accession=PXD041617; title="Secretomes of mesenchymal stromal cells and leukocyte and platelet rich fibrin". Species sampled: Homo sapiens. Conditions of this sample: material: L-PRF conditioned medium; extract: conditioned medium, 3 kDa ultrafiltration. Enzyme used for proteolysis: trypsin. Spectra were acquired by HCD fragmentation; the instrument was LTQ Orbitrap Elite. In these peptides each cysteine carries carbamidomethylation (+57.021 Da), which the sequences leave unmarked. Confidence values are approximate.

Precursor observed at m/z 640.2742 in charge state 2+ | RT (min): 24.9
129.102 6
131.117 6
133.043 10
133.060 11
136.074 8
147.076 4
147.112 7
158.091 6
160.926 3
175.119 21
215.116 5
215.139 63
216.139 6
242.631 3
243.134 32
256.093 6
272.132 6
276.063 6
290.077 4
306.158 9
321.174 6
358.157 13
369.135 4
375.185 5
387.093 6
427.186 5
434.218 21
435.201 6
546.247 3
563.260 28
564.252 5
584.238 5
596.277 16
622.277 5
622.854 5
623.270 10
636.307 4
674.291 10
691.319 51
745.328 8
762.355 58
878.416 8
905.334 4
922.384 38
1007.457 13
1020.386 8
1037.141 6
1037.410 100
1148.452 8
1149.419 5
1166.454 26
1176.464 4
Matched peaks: 175.119 [y1]; 306.158 [y2]; 434.218 [y3]; 563.260 [y4]; 691.319 [y5]; 762.355 [y6]; 922.384 [y7]; 1037.410 [y8]; 1166.454 [y9]; 243.134 [b2]; 358.157 [b3]; 158.091 [y1-NH3]; 674.291 [y5-NH3]; 745.328 [y6-NH3]; 1020.386 [y8-NH3]; 1148.452 [y9-H2O]; 1149.419 [y9-NH3]; 215.139 [a2]; 276.063 [DC internal]; 133.043 [immonium C(cam)]
Proposed sequence: LEDCAQEQMR
Estimated confidence: 0.99
Could also be: none
Calculated monoisotopic mass: 1278.5333 Da
Precursor mass error: +0.4 ppm
Bond coverage: 9 of 9
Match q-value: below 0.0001
Protein's organism: Homo sapiens
Measured neutral mass: 1278.534 Da
Specificity: one end was not made by the enzyme